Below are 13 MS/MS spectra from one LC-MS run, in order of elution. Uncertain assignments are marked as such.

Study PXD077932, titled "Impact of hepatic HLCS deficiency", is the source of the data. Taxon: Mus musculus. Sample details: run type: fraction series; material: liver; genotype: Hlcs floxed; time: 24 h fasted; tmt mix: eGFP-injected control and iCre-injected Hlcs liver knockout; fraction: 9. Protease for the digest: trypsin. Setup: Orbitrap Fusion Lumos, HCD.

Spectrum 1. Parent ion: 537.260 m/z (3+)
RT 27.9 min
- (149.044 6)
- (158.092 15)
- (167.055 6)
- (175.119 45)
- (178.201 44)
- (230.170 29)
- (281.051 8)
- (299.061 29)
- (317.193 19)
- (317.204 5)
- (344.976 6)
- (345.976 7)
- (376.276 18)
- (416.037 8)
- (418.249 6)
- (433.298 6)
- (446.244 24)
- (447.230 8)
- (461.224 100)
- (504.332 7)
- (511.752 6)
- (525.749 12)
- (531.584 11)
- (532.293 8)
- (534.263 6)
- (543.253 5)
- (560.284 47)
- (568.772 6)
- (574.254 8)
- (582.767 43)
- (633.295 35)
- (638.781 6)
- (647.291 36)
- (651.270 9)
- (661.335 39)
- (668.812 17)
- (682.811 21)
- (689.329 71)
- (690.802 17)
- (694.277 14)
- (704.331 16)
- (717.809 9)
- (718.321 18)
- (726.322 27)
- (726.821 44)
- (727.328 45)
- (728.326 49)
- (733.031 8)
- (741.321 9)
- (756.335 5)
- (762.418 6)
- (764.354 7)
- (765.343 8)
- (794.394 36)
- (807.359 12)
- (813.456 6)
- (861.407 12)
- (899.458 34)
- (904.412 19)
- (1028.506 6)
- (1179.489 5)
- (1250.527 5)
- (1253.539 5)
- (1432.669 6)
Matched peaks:
y(1)	175.119
y(3)	317.193
y(8)(2+)	461.224
y(9)(2+)	525.749
y(10)(2+)	582.767
y(11)(2+)	647.291
b(1)	317.204
b(2)	446.244
b(3)	560.284
b(4)	689.329
b(6)	899.458
y(1)-NH3	158.092
y(6)-NH3	694.277
y(7)-NH3	807.359
y(8)-NH3	904.412
y(10)-NH3(2+)	574.254
y(11)-NH3(2+)	638.781
b(3)-NH3	543.253
a(2)	418.249
a(3)	532.293
a(4)	661.335
precursor-NH3(3+)	531.584
intact tag	230.170
ID: [TMT6plex]-SENEPIENEAAR plus a sodium ion in place of a proton (+21.982 Da), site not determined
Probability correct: 90%

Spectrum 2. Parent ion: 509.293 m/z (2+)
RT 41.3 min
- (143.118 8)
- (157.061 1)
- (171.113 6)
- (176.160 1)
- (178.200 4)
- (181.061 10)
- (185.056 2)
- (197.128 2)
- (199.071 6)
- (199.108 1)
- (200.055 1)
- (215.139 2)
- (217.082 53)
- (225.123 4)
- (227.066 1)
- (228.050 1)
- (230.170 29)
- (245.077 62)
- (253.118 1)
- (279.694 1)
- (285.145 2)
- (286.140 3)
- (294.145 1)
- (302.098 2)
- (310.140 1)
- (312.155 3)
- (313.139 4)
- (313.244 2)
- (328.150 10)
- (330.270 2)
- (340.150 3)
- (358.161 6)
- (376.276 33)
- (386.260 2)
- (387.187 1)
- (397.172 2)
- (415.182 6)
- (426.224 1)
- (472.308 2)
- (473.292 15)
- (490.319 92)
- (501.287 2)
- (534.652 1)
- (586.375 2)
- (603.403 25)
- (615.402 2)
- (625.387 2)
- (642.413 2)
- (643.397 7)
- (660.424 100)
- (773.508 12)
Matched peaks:
y(1)	376.276
y(2)	490.319
y(3)	603.403
y(4)	660.424
y(5)	773.508
b(2)	245.077
b(3)	358.161
b(4)	415.182
y(2)-H2O	472.308
y(2)-NH3	473.292
y(3)-NH3	586.375
y(4)-H2O	642.413
y(4)-NH3	643.397
b(2)-H2O	227.066
b(3)-H2O	340.150
b(4)-H2O	397.172
a(2)	217.082
a(4)	387.187
int LG-CO	143.118
int LG	171.113
intact tag	230.170
ID: DELGLNK[TMT6plex]
Probability correct: 99%
Bond coverage: 5 of 6; Residues whose order the peaks leave open: D1-E2

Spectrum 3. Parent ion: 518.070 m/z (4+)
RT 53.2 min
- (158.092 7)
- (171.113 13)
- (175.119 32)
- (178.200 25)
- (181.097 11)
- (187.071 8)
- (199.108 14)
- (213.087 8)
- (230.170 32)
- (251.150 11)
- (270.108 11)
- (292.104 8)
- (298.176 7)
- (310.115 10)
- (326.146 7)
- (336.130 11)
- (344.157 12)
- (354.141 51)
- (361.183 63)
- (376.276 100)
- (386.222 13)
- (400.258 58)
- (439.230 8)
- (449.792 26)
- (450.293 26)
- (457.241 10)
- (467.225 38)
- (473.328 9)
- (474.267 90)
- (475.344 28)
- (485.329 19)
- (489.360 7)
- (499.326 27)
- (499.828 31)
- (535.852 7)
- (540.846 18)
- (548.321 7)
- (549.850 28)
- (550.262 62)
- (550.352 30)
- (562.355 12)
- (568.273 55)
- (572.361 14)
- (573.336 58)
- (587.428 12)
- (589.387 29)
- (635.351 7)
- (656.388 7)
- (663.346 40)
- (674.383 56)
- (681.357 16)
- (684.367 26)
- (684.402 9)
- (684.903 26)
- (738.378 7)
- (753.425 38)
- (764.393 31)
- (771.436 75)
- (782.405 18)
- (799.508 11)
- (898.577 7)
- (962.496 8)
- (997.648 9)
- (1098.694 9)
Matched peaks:
y(1)	376.276
y(2)	475.344
y(3)	589.387
b(1)	587.428
b(3)	799.508
b(3)(2+)	400.258
b(4)	898.577
b(4)(2+)	449.792
b(5)	997.648
b(5)(2+)	499.326
b(6)	1098.694
b(6)(2+)	549.850
b(9)(2+)	684.402
y(3)-NH3	572.361
b(6)-H2O(2+)	540.846
int PN[Deamidated]G	270.108
int VTP	298.176
intact tag	230.170
b(4)(2+)+i	450.293
b(5)(2+)+i	499.828
b(6)(2+)+i	550.352
ID: [TMT6plex]-K[TMT6plex]PDVVTPN[Deamidated]GLNVK[TMT6plex]
Probability correct: 90%
Bond coverage: 9 of 12; Residues whose order the peaks leave open: P2-D3, P7-G9

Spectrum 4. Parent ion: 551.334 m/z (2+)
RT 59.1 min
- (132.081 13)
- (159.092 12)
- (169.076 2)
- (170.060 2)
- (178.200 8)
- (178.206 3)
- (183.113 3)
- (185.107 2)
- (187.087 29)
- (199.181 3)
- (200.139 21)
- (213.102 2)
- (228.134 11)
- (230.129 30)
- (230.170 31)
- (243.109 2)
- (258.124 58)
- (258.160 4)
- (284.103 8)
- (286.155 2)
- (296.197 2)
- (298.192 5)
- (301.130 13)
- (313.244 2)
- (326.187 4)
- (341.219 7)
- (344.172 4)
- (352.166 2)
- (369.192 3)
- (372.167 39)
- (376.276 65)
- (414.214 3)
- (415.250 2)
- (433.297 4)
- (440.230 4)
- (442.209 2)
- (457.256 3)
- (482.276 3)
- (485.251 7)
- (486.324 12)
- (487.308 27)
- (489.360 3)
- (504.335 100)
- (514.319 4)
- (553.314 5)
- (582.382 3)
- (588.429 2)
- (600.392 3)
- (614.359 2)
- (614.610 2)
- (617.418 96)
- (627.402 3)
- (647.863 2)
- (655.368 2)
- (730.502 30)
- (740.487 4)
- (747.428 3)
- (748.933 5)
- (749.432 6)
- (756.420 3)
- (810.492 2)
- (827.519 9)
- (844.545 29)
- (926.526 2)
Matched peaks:
y(1)	376.276
y(2)	504.335
y(3)	617.418
y(4)	730.502
y(5)	844.545
b(2)	258.124
b(3)	372.167
b(4)	485.251
y(2)-H2O	486.324
y(2)-NH3	487.308
y(3)-NH3	600.392
y(5)-NH3	827.519
a(2)	230.129
a(3)	344.172
a(4)	457.256
int NL-CO	200.139
int NL	228.134
int WN	301.130
int NLL	341.219
int WNL	414.214
immonium W	159.092
intact tag	230.170
ID: AWNLLQK[TMT6plex]
Probability correct: 98%
Bond coverage: 5 of 6; Residues whose order the peaks leave open: A1-W2

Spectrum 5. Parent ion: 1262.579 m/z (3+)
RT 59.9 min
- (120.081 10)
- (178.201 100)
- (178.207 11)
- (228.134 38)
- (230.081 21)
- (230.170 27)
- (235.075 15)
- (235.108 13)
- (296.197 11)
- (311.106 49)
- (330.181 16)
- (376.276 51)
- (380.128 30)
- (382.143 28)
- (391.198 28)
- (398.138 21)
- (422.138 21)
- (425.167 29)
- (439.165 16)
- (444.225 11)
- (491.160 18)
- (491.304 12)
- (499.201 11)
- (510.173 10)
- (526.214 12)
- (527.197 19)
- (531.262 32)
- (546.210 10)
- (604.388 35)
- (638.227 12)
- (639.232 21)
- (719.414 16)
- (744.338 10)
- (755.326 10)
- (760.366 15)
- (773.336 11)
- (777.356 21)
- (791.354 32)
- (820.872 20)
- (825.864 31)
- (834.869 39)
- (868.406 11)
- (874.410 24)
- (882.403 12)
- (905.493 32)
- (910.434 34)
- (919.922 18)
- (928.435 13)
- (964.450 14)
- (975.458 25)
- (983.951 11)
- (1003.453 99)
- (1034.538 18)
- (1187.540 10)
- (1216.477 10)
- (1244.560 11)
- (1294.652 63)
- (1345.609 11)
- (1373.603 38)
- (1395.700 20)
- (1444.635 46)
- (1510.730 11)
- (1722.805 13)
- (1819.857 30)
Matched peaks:
y(1)	376.276
y(2)	491.304
y(3)	604.388
y(4)	719.414
y(5)	905.493
y(6)	1034.538
y(8)	1294.652
y(9)	1395.700
y(10)	1510.730
y(12)	1722.805
y(13)	1819.857
y(13)(2+)	910.434
b(3)	531.262
b(5)	760.366
b(6)	874.410
b(7)	1003.453
b(9)	1187.540
b(10)	1244.560
b(11)	1373.603
b(12)	1444.635
b(13)(2+)	791.354
b(14)(2+)	834.869
b(16)(2+)	919.922
b(17)(2+)	983.951
b(14)-H2O(2+)	825.864
b(15)-H2O(2+)	882.403
a(7)	975.458
a(11)	1345.609
int PPDD	425.167
int PPDDT	526.214
intact tag	230.170
ID: [TMT6plex]-EGDTQNEPSGEAHSLGQPPDDTPYEWDLDK[TMT6plex]
Probability correct: 90%
Bond coverage: 22 of 29; Residues whose order the peaks leave open: E1-D3, T4-Q5, P8-S9, L15-G16, P19-D20, P23-Y24

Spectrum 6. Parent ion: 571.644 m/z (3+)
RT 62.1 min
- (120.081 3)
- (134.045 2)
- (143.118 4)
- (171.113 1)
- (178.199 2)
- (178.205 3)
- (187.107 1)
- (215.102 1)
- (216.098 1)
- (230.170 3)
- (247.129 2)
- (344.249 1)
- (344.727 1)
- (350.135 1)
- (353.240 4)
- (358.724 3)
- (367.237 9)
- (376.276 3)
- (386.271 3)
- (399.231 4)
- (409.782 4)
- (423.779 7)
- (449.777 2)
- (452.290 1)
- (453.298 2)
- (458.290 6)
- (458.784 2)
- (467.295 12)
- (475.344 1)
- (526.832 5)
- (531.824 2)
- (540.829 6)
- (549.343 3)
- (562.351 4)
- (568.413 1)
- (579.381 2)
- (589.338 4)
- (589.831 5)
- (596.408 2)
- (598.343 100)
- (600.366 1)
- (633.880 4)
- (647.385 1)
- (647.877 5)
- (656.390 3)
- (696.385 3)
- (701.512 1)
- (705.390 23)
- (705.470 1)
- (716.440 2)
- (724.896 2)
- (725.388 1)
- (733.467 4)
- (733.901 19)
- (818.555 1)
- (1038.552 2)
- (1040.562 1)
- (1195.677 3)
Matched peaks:
y(1)	134.045
y(2)	247.129
b(1)	386.271
b(3)	596.408
b(4)	733.467
b(4)(2+)	367.237
b(5)(2+)	423.779
b(6)(2+)	467.295
b(7)(2+)	540.829
b(8)	1195.677
b(8)(2+)	598.343
b(9)(2+)	647.877
b(10)(2+)	705.390
b(11)(2+)	733.901
b(3)-NH3	579.381
b(4)-NH3	716.440
b(4)-NH3(2+)	358.724
b(6)-H2O(2+)	458.290
b(6)-NH3(2+)	458.784
b(7)-H2O(2+)	531.824
b(8)-H2O(2+)	589.338
b(8)-NH3(2+)	589.831
b(10)-H2O(2+)	696.385
b(11)-H2O(2+)	724.896
b(11)-NH3(2+)	725.388
a(3)	568.413
a(4)	705.470
int GL-CO	143.118
int GL	171.113
int DV-CO	187.107
int DV	215.102
int SFD	350.135
immonium F	120.081
intact tag	230.170
ID: [TMT6plex]-RPIHLSFDVDGLD
Probability correct: 99%
Bond coverage: 11 of 12; Residues whose order the peaks leave open: P2-I3

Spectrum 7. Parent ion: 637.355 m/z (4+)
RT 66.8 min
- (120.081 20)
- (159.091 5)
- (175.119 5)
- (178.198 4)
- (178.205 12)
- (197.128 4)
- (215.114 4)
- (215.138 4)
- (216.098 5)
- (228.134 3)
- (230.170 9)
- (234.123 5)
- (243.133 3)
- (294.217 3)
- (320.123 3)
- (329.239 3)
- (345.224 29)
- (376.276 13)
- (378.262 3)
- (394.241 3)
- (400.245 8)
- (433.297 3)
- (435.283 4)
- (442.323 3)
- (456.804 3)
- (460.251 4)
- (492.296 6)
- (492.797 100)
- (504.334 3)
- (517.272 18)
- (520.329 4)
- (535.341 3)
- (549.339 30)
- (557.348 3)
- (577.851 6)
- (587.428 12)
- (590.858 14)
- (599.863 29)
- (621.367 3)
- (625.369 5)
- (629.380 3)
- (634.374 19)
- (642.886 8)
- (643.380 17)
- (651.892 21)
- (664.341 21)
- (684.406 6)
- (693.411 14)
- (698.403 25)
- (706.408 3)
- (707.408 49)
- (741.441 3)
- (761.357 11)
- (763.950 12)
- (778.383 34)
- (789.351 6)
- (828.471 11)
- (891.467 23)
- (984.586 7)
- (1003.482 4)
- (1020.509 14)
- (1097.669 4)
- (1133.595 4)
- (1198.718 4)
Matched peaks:
y(1)	175.119
y(3)	345.224
y(4)	460.251
y(5)	517.272
y(6)	664.341
y(7)	778.383
y(8)	891.467
y(9)	1020.509
y(10)	1133.595
b(1)	587.428
b(1)(2+)	294.217
b(3)(2+)	378.262
b(4)(2+)	435.283
b(5)	984.586
b(5)(2+)	492.797
b(6)	1097.669
b(6)(2+)	549.339
b(7)	1198.718
b(7)(2+)	599.863
b(8)(2+)	643.380
b(9)(2+)	707.408
b(10)(2+)	763.950
b(11)(2+)	828.471
y(2)-NH3	215.114
y(7)-NH3	761.357
y(9)-NH3	1003.482
b(7)-H2O(2+)	590.858
b(8)-H2O(2+)	634.374
b(9)-H2O(2+)	698.403
int IT-H2O	197.128
int IT	215.138
int SQ	216.098
int IN	228.134
int LE	243.133
int FGD	320.123
immonium F	120.081
intact tag	230.170
ID: [TMT6plex]-K[TMT6plex]PANDITSQLEINFGDLGR
Probability correct: 99%
Bond coverage: 16 of 18; Residues whose order the peaks leave open: P2-A3, L17-G18

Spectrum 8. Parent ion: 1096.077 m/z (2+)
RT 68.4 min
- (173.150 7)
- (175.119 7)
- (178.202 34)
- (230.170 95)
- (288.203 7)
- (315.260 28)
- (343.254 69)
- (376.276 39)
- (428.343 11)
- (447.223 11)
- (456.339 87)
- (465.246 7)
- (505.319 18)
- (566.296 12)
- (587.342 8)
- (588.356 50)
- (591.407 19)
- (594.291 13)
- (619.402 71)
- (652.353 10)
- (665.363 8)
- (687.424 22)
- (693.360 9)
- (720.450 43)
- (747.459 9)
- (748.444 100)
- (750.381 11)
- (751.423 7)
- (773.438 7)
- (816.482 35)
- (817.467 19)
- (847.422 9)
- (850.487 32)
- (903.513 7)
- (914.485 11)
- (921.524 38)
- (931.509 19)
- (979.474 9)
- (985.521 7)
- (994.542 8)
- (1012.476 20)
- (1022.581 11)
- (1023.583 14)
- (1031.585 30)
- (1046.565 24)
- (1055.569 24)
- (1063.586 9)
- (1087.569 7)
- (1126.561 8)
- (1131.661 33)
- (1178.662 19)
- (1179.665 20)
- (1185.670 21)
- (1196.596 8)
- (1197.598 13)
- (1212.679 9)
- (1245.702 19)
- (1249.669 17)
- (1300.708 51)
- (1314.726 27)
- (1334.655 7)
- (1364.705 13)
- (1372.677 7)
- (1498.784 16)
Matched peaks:
y(1)	175.119
y(2)	288.203
y(9)	994.542
y(11)	1178.662
b(2)	447.223
b(3)	594.291
b(4)	693.360
b(5)	750.381
b(7)	1012.476
b(9)	1196.596
a(3)	566.296
a(4)	665.363
intact tag	230.170
y(11)+i	1179.665
b(9)+i	1197.598
ID: [TMT6plex]-GC[Carbamidomethyl]FVGFDLAHAVGNVELR at M+1
Probability correct: 75%

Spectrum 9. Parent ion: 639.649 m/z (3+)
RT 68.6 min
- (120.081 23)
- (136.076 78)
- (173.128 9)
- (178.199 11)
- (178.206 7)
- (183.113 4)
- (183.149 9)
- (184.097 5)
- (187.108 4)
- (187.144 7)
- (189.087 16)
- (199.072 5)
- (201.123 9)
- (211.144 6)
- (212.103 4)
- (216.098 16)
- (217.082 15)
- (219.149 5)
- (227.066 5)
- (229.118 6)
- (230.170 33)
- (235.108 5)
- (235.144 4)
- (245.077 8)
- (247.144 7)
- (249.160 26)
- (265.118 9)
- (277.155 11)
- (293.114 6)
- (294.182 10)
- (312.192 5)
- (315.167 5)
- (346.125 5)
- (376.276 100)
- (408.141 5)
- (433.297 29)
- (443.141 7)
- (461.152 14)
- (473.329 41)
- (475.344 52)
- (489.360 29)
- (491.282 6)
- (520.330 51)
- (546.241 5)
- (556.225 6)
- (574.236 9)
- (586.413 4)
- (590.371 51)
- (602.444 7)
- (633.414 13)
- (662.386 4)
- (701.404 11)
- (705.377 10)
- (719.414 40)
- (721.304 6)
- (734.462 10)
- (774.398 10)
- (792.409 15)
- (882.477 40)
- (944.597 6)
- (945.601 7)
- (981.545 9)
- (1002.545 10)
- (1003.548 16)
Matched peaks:
y(1)	376.276
y(2)	475.344
y(3)	590.371
y(4)	719.414
y(5)	882.477
y(6)	981.545
b(2)	217.082
b(3)	346.125
b(4)	461.152
b(5)	574.236
b(6)	721.304
y(4)-H2O	701.404
b(2)-H2O	199.072
b(4)-H2O	443.141
b(5)-H2O	556.225
a(2)	189.087
a(5)	546.241
int DL-CO	201.123
int SQ	216.098
int ED-H2O	227.066
int DL	229.118
int FS	235.108
int ED	245.077
int YE-CO	265.118
int YE	293.114
int SQV	315.167
int YED	408.141
immonium F	120.081
immonium Y	136.076
intact tag	230.170
ID: SEEDLFSQVYEDVK[TMT6plex]
Probability correct: 99%
Bond coverage: 11 of 13; Residues whose order the peaks leave open: S1-E2, S7-Q8

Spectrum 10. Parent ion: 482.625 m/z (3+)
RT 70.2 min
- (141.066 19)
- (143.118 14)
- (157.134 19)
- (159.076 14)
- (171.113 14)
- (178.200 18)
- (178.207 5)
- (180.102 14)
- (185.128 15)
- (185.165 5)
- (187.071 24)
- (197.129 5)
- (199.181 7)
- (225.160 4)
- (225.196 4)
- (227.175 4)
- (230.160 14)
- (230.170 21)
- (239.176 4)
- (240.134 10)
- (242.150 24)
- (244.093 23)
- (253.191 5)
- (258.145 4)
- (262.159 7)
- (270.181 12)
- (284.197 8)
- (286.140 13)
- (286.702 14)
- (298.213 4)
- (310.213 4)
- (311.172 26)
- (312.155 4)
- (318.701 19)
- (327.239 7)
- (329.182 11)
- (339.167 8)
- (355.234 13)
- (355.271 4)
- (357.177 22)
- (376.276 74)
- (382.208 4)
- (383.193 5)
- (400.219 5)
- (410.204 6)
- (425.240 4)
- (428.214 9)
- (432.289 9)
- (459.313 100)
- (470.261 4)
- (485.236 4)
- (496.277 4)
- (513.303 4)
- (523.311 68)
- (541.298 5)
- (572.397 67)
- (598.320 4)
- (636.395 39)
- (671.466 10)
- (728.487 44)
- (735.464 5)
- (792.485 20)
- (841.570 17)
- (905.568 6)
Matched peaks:
y(1)	376.276
y(2)	523.311
y(2)(2+)	262.159
y(3)	636.395
y(3)(2+)	318.701
y(4)	735.464
y(5)	792.485
y(6)	905.568
b(2)	187.071
b(3)	244.093
b(4)	357.177
b(5)	428.214
b(6)	541.298
y(2)-CH4SO	459.313
y(2)-CH4SO(2+)	230.160
y(3)-CH4SO	572.397
y(3)-CH4SO(2+)	286.702
y(4)-CH4SO	671.466
y(5)-CH4SO	728.487
y(6)-CH4SO	841.570
b(4)-H2O	339.167
b(5)-H2O	410.204
a(2)	159.076
a(4)	329.182
a(5)	400.219
a(6)	513.303
int GLA	242.150
int LGV	270.181
int ILG	284.197
int DGL	286.140
int LAI	298.213
int GLAI	355.234
intact tag	230.170
ID: ADGLAILGVLM[Oxidation]K[TMT6plex]
Probability correct: 99%
Bond coverage: 10 of 11; Residues whose order the peaks leave open: A1-D2

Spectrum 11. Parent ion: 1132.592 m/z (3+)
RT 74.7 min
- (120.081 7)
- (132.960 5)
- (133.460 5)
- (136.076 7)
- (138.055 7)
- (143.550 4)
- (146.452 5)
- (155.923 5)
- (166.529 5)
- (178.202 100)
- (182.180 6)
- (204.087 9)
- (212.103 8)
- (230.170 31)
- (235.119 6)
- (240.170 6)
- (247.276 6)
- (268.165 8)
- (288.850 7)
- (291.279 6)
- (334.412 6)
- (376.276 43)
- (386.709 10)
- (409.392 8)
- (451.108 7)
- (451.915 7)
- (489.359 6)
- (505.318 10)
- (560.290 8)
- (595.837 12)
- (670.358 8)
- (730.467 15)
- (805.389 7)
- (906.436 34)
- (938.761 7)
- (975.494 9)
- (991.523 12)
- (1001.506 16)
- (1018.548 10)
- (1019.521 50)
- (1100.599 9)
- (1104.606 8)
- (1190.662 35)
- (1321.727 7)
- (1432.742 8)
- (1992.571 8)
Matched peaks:
y(1)	376.276
y(2)	505.318
y(8)	1190.662
y(8)(2+)	595.837
b(2)	235.119
b(7)(2+)	386.709
b(9)	1018.548
b(12)	1432.742
int LPG	268.165
immonium F	120.081
immonium Y	136.076
intact tag	230.170
ID: HPNIPNVVFWDLPGIGSTNFPPNTYLEK[TMT6plex]
Probability correct: 90%
Bond coverage: 7 of 27; Residues whose order the peaks leave open: H1-P2, N3-V7, V8-F9, W10-L12, P13-F20, P21-L26

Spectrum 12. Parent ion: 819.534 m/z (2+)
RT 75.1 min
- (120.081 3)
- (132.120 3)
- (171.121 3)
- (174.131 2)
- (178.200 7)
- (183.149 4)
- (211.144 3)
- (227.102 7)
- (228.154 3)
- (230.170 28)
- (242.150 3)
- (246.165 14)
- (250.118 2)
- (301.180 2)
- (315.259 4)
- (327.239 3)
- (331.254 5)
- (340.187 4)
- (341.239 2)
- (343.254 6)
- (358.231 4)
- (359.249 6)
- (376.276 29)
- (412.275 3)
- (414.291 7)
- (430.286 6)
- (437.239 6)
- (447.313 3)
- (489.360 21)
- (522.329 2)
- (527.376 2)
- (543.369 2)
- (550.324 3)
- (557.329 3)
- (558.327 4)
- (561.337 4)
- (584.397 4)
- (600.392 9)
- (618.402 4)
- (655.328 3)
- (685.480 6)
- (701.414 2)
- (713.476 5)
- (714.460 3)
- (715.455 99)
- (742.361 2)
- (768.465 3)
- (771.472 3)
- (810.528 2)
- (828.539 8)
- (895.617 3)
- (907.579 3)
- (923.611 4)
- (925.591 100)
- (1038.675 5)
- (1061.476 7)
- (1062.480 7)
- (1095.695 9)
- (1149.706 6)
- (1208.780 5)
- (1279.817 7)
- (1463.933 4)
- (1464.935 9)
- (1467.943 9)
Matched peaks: nothing assigned
ID: unidentified

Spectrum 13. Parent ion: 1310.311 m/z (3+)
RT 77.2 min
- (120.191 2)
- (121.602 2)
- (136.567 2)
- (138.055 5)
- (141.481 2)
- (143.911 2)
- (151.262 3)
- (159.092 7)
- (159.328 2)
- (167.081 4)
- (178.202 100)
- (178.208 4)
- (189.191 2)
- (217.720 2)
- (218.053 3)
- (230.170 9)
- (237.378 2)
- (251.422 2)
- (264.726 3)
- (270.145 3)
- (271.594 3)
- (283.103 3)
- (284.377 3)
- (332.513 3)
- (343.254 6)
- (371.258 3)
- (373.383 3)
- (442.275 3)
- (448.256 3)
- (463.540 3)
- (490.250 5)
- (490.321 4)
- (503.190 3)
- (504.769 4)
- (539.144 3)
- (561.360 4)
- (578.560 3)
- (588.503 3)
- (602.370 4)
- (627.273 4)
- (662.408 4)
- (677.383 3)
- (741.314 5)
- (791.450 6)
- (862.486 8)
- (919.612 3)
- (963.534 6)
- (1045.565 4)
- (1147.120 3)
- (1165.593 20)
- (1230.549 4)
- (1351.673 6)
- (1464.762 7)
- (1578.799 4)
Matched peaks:
y(5)	490.250
y(12)	1230.549
b(1)	343.254
b(2)	490.321
b(3)	561.360
b(4)	662.408
b(5)	791.450
b(6)	862.486
b(7)	963.534
b(9)	1165.593
b(10)	1351.673
b(11)	1464.762
b(12)	1578.799
int PAT	270.145
int PSQEGQ	627.273
immonium W	159.092
intact tag	230.170
ID: [TMT6plex]-LFATEATSDWLNANNVPATPVAWPSQEGQNPSLSS
Probability correct: 90%
Bond coverage: 13 of 34; Residues whose order the peaks leave open: S8-D9, A13-W23, P24-N30, P31-S35